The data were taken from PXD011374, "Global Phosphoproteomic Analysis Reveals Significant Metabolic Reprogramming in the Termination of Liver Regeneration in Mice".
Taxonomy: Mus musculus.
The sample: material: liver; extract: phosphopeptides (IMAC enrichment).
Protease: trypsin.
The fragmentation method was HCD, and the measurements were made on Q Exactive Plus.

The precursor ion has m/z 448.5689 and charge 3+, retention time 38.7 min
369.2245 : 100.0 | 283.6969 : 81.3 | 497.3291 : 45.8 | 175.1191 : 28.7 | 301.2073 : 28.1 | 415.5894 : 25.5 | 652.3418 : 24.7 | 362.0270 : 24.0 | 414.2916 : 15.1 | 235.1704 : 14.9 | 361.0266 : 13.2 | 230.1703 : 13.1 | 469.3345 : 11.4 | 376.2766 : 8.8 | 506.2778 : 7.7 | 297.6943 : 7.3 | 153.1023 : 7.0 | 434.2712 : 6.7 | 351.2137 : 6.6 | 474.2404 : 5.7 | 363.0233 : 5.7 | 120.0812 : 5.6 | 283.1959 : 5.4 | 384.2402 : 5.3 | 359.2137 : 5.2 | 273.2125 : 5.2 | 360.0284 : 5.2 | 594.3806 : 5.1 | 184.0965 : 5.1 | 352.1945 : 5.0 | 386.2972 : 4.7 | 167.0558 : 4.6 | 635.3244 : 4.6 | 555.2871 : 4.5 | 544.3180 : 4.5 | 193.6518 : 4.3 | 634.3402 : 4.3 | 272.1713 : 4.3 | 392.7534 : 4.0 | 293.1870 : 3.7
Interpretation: [TMT6plex]-ALT[Phospho]PPADPPR 99%
Mods: a TMT 6/10/11-plex tag on the N-terminus and phosphorylation on T3 | Molecular formula: C54[13C]4H96N14[15N]O19P | Theoretical neutral mass: 1342.6849 Da | Share of listed intensity explained: 51% | From protein: PDZ and LIM domain protein 7 (Pdlim7, Q3TJD7) | Location: 94-103 | Precursor neutral mass: 1342.685 Da | Stretches of unproven order: T3-P4, A6-D7
Marked peaks: 175.1191 -> y1 | 272.1713 -> y2 | 369.2245 -> y3 | 555.2871 -> y5 | 652.3418 -> y6 | 301.2073 -> b1 | 414.2916 -> b2 | 351.2137 -> y3-H2O | 352.1945 -> y3-NH3 | 497.3291 -> b3-H3PO4 | 594.3806 -> b4-H3PO4 | 273.2125 -> a1 | 386.2972 -> a2 | 230.1703 -> cleaved tag